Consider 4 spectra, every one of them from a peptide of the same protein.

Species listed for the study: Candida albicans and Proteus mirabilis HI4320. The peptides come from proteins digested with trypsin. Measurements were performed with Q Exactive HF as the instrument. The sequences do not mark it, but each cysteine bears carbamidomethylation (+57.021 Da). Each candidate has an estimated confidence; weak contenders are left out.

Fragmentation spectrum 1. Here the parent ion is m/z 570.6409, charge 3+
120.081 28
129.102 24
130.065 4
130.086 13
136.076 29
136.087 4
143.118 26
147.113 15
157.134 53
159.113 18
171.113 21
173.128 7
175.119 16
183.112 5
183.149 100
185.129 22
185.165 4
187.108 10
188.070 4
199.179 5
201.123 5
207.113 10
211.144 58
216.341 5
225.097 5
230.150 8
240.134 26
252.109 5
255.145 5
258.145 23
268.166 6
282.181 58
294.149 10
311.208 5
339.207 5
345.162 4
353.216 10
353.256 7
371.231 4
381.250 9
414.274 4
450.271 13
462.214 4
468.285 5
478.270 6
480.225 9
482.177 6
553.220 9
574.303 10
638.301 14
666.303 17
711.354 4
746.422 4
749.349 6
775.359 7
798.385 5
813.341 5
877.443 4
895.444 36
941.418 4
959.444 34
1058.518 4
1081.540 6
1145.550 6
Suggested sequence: ALPLAVSVPSHCALM(ox)K
P(correct): 99%
Assigned peaks:
147.113,y1
294.149,y2
478.270,y4
638.301,y5
775.359,y6
959.444,y8
480.225,y8++
1058.518,y9
1145.550,y10
185.129,b2
282.181,b3
129.102,y1-H2O
130.086,y1-NH3
230.150,y2-CH4SO
414.274,y4-CH4SO
574.303,y5-CH4SO
895.444,y8-CH4SO
1081.540,y10-CH4SO
157.134,a2
240.134,internal AVS-H2O
258.145,internal AVS
345.162,internal CAL
371.231,internal LAVS
381.250,internal PLAV
468.285,internal PLAVS
553.220,internal PSHCA
666.303,internal PSHCAL

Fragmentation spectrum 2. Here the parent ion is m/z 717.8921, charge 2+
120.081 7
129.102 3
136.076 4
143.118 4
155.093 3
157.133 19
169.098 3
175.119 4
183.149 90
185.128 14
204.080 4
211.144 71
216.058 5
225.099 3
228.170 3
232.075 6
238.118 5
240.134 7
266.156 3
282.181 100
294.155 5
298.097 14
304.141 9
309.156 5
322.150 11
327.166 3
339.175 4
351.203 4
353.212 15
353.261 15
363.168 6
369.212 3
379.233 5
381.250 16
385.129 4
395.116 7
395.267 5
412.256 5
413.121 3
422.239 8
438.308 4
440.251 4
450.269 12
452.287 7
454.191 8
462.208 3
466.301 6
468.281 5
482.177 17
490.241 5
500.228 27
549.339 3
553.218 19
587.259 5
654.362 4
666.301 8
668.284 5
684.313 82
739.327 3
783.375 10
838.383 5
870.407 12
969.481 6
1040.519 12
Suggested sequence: ALPLAVSVPSHCAL
P(correct): 99%
Assigned peaks:
363.168,y3
500.228,y4
587.259,y5
684.313,y6
783.375,y7
870.407,y8
969.481,y9
1040.519,y10
185.128,b2
282.181,b3
395.267,b4
466.301,b5
666.301,y6-H2O
157.133,a2
438.308,a5
304.141,internal PSH-H2O
322.150,internal PSH
381.250,internal PLAV
385.129,internal SHC
468.281,internal PLAVS
482.177,internal PSHC
553.218,internal PSHCA

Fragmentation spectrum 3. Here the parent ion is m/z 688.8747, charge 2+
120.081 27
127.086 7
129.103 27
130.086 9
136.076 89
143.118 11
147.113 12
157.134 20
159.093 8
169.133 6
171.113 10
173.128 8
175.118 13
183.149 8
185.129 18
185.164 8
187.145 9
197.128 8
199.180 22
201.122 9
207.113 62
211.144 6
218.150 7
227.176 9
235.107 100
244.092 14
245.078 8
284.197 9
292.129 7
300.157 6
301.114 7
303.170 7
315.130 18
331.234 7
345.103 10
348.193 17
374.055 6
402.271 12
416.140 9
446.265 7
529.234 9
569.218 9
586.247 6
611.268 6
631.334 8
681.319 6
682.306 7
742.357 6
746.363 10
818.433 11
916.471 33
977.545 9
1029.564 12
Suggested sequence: YAIIGLDNDAIAK
P(correct): 99%
Assigned peaks:
147.113,y1
218.150,y2
331.234,y3
402.271,y4
631.334,y6
746.363,y7
916.471,y9
1029.564,y10
235.107,b2
348.193,b3
129.103,y1-H2O
130.086,y1-NH3
201.122,y2-NH3
207.113,a2
143.118,internal IG-CO
157.134,internal AI-CO
171.113,internal IG
185.129,internal AI
199.180,internal II-CO
227.176,internal II
284.197,internal IIG
300.157,internal DAI
301.114,internal NDA
345.103,internal DND
416.140,internal DNDA
136.076,immonium Y

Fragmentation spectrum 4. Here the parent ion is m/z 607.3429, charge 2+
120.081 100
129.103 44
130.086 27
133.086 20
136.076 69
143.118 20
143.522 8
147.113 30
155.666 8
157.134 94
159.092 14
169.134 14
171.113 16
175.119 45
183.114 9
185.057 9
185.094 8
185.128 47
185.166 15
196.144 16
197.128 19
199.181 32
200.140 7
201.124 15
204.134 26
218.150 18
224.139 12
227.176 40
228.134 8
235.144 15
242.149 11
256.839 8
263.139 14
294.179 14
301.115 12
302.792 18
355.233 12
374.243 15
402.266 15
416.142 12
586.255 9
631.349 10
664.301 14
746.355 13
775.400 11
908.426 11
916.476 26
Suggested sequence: AIIGLDNDAIAK
P(correct): 99%
Assigned peaks:
147.113,y1
218.150,y2
402.266,y4
631.349,y6
916.476,y9
185.128,b2
355.233,b4
129.103,y1-H2O
130.086,y1-NH3
200.140,y2-H2O
201.124,y2-NH3
157.134,a2
301.115,internal NDA
416.142,internal DNDA

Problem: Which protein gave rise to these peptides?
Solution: Malonyl CoA-acyl carrier protein transacylase (fabD, B4ETC8, Proteus mirabilis).

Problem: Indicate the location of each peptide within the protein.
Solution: YAIIGLDNDAIAK (133-145), AIIGLDNDAIAK (134-145), ALPLAVSVPSHCAL (191-204), ALPLAVSVPSHCALMK (191-206).

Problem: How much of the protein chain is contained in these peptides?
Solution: 29 out of 310 residues (9%).